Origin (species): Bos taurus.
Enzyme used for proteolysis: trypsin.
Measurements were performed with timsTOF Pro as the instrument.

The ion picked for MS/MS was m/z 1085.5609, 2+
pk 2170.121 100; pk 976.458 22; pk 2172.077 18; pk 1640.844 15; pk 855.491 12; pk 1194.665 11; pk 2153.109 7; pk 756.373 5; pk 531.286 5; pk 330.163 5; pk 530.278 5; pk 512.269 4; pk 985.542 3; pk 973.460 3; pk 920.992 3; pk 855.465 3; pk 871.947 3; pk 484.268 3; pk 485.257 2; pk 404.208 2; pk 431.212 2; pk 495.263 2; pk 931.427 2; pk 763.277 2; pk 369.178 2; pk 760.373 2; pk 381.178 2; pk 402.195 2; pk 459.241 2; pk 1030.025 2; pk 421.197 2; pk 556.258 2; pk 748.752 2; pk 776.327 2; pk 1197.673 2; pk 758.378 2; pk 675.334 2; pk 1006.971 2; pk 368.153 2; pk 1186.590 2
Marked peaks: 404.208 = y3 +EQK, 855.491 = y8, 1194.665 = y11 +PLE, 1640.844 = y15, 330.163 = b3 +LSE, 530.278 = b5 +VT, 756.373 = b7 +PE, 976.458 = b9 +GY, 1186.590 = b11 +PL, 512.269 = b5-18, 2170.121 = p
Peptide call: LSEVTPEGYPLEPLGALEQK [fairly confident]
Modifications: none; Elemental formula: C98H156N22O33; Monoisotopic mass: 2169.1205 Da; Protein's organism: Bos taurus; Measured neutral mass: 2169.107 Da